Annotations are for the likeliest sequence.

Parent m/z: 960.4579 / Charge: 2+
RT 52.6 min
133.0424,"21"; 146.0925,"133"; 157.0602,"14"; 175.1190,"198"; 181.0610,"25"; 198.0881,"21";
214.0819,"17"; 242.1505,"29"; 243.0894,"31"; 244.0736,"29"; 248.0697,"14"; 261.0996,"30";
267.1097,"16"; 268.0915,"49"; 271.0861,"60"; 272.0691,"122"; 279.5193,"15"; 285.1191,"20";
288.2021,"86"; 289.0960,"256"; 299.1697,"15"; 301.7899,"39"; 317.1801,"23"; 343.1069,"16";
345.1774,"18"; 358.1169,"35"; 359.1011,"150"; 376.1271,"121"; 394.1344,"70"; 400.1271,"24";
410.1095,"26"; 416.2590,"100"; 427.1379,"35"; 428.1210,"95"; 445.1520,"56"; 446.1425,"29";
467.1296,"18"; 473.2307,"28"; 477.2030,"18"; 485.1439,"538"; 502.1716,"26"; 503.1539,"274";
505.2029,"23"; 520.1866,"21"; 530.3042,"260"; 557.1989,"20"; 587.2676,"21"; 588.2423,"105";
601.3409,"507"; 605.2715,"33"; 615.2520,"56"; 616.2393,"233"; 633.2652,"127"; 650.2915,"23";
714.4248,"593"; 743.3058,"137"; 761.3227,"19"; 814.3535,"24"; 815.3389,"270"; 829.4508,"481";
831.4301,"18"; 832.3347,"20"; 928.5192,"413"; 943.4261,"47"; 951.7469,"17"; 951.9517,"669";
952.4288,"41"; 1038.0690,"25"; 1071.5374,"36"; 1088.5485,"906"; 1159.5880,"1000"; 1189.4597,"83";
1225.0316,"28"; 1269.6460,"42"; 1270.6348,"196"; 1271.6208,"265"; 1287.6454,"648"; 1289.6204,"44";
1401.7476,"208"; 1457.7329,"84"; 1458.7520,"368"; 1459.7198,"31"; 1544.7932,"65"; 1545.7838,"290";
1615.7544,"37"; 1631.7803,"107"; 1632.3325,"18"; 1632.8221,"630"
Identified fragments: y10 at 1159.59; y9 at 1088.55; y11 at 1287.65; y6 at 714.42; y5 at 601.34; y7 at 829.45; y8 at 928.52; b5-17 at 503.15; b8-17 at 815.34; y4 at 530.30; b2 at 289.10; b6-17 at 616.24; y1 at 175.12; b3-17 at 359.10; b7-18 at 743.31; b6 at 633.27; b2-17 at 272.07; b3 at 376.13; y3 at 416.26; y2 at 288.20; b11-17 at 1189.46; y14 at 1544.79; b2-18 at 271.09; b4-18 at 445.15; b6-18 at 615.25; y11-18 at 1269.65; b3-18 at 358.12; a6 at 605.27; a2 at 261.10; int LQ at 242.15; b5-18 at 502.17; b8-18 at 814.35; immonium C(cam) at 133.04; b5 at 520.19; b7 at 761.32; int SSGL at 345.18; int GLQ at 299.17; int C[+57.0215]S at 248.07
First choice: QC[+57.0215]SSGLQAC[+57.0215]VDIANQIR, high, 99%
Mods: carbamidomethylation on C2 and carbamidomethylation on C9
Chemical formula: C76H130N26O28S2
Error: +1.2 ppm
Matched intensity: 62%
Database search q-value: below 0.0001
Species: Sordaria macrospora

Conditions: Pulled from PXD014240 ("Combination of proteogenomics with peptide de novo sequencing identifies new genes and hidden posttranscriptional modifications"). Organism(s): Sordaria macrospora. Recorded for this sample: strain: R19027 (wild type); genotype: wild type; genome: PRJNA391581; material: mycelium; time: 7 days; medium: BMM liquid medium; method: trypsin digestion, pH 8. Cleavage enzyme: trypsin.